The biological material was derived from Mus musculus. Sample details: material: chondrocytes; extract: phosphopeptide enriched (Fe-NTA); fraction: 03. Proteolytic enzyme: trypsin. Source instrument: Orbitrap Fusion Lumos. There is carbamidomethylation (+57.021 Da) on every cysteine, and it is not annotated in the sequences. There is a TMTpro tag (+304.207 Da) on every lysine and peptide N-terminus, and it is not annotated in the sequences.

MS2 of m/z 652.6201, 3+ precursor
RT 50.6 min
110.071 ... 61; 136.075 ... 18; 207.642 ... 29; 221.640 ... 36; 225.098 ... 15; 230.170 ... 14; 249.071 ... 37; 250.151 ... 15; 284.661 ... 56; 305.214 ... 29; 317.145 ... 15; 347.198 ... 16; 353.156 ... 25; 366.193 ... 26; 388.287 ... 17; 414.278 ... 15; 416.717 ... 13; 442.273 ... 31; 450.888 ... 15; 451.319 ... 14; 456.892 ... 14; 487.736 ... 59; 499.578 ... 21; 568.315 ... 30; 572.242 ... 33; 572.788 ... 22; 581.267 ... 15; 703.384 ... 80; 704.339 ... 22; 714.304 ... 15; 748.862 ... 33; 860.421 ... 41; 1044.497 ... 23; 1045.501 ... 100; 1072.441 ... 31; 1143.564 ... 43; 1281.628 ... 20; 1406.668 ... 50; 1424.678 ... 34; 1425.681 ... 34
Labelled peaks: 110.071 is imm. H, 136.075 is imm. Y, 221.640 is b1^2, 225.098 is internal HS, 249.071 is y2, 250.151 is b2^2, 284.661 is b3-H3PO4^2, 305.214 is cleaved tag, 353.156 is internal HSGA, 366.193 is b4-H3PO4^2, 414.278 is a1, 442.273 is b1, 487.736 is b6-H3PO4^2, 568.315 is b3-H3PO4, 572.242 is b7^2, 572.788 is b8-H3PO4^2, 714.304 is y7, 748.862 is b12-H3PO4^2, 860.421 is b5-H3PO4, 1045.501 is b7-H3PO4, 1072.441 is b6, 1281.628 is b9-H3PO4, 1425.681 is b11-H3PO4
Possible identities:
- HGS[Phospho]YENAVHSGALDD (99%)
Intensity explained: 64%
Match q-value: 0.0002
Source protein: T-complex protein 1 subunit alpha (Tcp1, P11983)
Species: Mus musculus
Stretches of unproven order: S3-N6, H9-L13